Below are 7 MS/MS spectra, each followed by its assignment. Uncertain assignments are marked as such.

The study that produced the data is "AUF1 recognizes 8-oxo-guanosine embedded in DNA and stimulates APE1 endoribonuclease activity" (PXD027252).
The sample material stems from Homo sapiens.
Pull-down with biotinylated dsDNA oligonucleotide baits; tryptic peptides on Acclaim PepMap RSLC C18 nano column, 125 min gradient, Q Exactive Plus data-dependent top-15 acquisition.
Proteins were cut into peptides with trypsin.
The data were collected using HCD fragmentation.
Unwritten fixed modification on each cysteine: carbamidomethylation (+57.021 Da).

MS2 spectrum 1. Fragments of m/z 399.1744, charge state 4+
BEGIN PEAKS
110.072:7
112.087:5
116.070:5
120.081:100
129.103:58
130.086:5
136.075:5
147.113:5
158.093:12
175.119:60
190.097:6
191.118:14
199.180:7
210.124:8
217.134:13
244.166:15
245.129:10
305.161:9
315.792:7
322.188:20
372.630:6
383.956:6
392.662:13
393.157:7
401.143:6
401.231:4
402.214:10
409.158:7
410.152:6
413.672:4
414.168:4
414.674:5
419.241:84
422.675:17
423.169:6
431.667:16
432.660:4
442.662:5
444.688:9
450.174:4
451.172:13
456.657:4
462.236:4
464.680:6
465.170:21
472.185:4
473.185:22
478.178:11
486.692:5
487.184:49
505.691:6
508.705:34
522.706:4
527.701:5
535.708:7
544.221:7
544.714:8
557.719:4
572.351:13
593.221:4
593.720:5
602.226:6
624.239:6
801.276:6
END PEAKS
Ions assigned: 175.12 [y1], 322.19 [y2], 419.24 [y3], 210.12 [y3 2+], 624.24 [y10 2+], 462.24 [b4], 372.63 [b6 2+], 487.18 [b8 2+], 522.71 [b9 2+], 158.09 [y1-NH3], 305.16 [y2-NH3], 401.23 [y3-H2O], 402.21 [y3-NH3], 557.72 [y9-H2O 2+], 478.18 [b8-H2O 2+], 191.12 [a2], 217.13 [PF-CO internal], 245.13 [PF internal], 112.09 [imm(R-NH3)], 120.08 [imm(F)]
Top hit: AFKDEDTQAMPFR, carrying a calcium ion in place of two protons (+37.947 Da) at an undetermined site
How sure: 0.90
Other candidates: none in contention
Protein's organism: Gallus gallus

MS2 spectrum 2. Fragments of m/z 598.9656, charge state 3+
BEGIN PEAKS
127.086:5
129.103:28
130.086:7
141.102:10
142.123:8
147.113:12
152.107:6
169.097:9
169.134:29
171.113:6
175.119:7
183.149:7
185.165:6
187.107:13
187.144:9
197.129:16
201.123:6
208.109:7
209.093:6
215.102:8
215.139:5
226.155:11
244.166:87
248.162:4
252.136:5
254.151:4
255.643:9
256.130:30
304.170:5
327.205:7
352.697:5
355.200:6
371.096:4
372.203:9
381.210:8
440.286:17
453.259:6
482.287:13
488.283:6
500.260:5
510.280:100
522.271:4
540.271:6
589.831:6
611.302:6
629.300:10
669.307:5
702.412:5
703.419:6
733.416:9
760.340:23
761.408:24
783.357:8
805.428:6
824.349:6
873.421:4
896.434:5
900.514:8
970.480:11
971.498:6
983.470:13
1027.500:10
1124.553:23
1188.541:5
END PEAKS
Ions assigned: 175.12 [y1], 824.35 [y7], 1188.54 [y11], 453.26 [b5], 510.28 [b6], 255.64 [b6 2+], 304.17 [b7 2+], 352.70 [b8 2+], 761.41 [b9], 381.21 [b9 2+], 500.26 [y5-CH4SO], 629.30 [y6-CH4SO], 760.34 [y7-CH4SO], 970.48 [y9-CH4SO], 1027.50 [y10-CH4SO], 1124.55 [y11-CH4SO], 372.20 [b9-H2O 2+], 482.29 [a6], 733.42 [a9], 252.14 [GPP internal]
Top hit: R[Dimethyl]GGPGGPPGPLMEQM[Oxidation]GGR
How sure: 0.20
Other candidates: R[Dimethyl]GGPGGPPGPLM[Oxidation]EQMGGR (prob. 0.20)

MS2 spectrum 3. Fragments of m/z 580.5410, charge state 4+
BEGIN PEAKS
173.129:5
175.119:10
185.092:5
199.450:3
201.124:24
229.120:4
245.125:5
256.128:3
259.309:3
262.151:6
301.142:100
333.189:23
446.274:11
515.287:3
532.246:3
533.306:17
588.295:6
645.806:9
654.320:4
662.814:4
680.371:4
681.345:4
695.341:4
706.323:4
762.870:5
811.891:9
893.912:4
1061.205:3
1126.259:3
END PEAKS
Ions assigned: 175.12 [y1], 262.15 [y2], 333.19 [y3], 446.27 [y4], 533.31 [y5], 680.37 [y6], 811.89 [y14 2+], 229.12 [b2], 645.81 [b11 2+], 695.34 [b12 2+], 893.91 [b15 2+], 245.13 [y2-NH3], 201.12 [a2]
Top hit: DILNQITKPNDVYSFSLASR plus a calcium ion in place of two protons (+37.947 Da), site not determined
How sure: 0.90
Other candidates: none in contention
Protein's organism: Gallus gallus

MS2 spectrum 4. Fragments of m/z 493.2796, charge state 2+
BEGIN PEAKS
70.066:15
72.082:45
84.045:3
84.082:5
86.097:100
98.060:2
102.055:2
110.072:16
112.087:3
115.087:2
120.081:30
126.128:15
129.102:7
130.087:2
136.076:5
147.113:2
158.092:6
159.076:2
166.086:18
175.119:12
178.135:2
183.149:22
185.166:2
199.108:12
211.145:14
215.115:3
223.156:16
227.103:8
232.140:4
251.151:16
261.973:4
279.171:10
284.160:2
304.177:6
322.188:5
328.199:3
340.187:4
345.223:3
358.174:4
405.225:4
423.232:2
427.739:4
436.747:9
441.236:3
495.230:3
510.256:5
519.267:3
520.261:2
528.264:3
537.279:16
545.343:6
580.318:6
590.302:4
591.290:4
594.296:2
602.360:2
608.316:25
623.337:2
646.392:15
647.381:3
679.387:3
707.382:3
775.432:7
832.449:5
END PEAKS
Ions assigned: 166.09 [y1], 279.17 [y2], 251.15 [b2], 322.19 [b3], 423.23 [b4], 537.28 [b5], 608.32 [b6], 707.38 [b7], 304.18 [b3-H2O], 405.23 [b4-H2O], 519.27 [b5-H2O], 590.30 [b6-H2O], 591.29 [b6-NH3], 223.16 [a2], 580.32 [a6], 679.39 [a7], 358.17 [ATNA internal], 72.08 [imm(V)], 86.10 [imm(L/I)], 110.07 [imm(H)], 120.08 [imm(F)]
Top hit: HIATNAVLF
How sure: 0.99
Other candidates: none in contention
Protein's organism: Gallus gallus | Residues the ladder does not order: H1-I2

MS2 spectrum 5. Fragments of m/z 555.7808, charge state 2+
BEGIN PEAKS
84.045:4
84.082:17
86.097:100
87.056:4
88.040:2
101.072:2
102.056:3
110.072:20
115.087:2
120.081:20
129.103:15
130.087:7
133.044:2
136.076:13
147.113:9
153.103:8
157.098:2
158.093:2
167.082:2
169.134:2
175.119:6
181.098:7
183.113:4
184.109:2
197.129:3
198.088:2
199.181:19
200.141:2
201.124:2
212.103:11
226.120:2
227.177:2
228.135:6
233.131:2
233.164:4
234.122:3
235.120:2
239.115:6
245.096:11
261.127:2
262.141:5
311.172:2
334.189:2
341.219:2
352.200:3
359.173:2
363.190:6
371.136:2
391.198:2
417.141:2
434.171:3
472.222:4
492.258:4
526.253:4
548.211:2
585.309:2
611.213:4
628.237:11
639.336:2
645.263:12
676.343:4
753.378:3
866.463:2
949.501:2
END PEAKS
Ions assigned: 147.11 [y1], 262.14 [y2], 363.19 [y3], 526.25 [y4], 639.34 [y5], 753.38 [y6], 866.46 [y7], 245.10 [b2], 472.22 [b4], 585.31 [b5], 129.10 [y1-H2O], 130.09 [y1-NH3], 949.50 [y8-CH4SO], 181.10 [b2-CH4SO], 341.22 [INL internal], 391.20 [NLY internal], 84.08 [imm(K-NH3)], 86.10 [imm(L/I)], 87.06 [imm(N)], 88.04 [imm(D)], 136.08 [imm(Y)]
Top hit: PM[Oxidation]INLYTDK
How sure: 0.99
Other candidates: none in contention
Protein's organism: Homo sapiens | Residues the ladder does not order: P1-M2

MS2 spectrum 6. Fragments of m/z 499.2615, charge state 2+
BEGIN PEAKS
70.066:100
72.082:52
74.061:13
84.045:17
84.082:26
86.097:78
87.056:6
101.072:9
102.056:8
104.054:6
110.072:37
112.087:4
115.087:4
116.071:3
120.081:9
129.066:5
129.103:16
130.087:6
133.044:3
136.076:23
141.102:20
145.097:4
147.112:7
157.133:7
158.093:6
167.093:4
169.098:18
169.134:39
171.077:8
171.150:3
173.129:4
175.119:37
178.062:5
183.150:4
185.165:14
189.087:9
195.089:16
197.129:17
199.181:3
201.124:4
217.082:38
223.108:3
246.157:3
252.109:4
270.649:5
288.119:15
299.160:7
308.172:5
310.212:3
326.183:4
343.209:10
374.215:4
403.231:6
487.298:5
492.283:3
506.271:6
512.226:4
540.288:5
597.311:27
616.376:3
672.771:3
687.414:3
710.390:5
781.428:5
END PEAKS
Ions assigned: 175.12 [y1], 403.23 [y3], 540.29 [y4], 270.65 [y4 2+], 597.31 [y5], 299.16 [y5 2+], 710.39 [y6], 781.43 [y7], 217.08 [b2], 288.12 [b3], 158.09 [y1-NH3], 74.06 [a1], 189.09 [a2], 308.17 [IGH internal], 86.10 [imm(L/I)], 110.07 [imm(H)], 112.09 [imm(R-NH3)]
Top hit: TDAIGHLDR
How sure: 0.99
Other candidates: none in contention
Protein's organism: Homo sapiens | Residues the ladder does not order: T1-D2, L7-D8

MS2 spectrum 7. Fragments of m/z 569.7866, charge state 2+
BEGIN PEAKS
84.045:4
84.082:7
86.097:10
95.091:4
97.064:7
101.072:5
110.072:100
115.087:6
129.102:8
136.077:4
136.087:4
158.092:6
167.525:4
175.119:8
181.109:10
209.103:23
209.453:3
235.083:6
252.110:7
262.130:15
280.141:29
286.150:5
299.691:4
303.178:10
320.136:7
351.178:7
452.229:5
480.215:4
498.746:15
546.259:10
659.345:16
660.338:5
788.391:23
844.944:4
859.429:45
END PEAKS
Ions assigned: 175.12 [y1], 303.18 [y3], 546.26 [y5], 659.35 [y6], 788.39 [y7], 859.43 [y8], 498.75 [y9 2+], 280.14 [b3], 351.18 [b4], 480.22 [b5], 158.09 [y1-NH3], 286.15 [y3-NH3], 262.13 [b3-H2O], 115.09 [a2], 452.23 [a5], 181.11 [AH-CO internal], 209.10 [AH internal], 84.05 [imm(E-H2O)], 86.10 [imm(L/I)], 110.07 [imm(H)]
Top hit: AAHAEINEAGR
How sure: 0.99
Other candidates: none in contention
Protein's organism: Gallus gallus | Residues the ladder does not order: N7-E8, A9-G10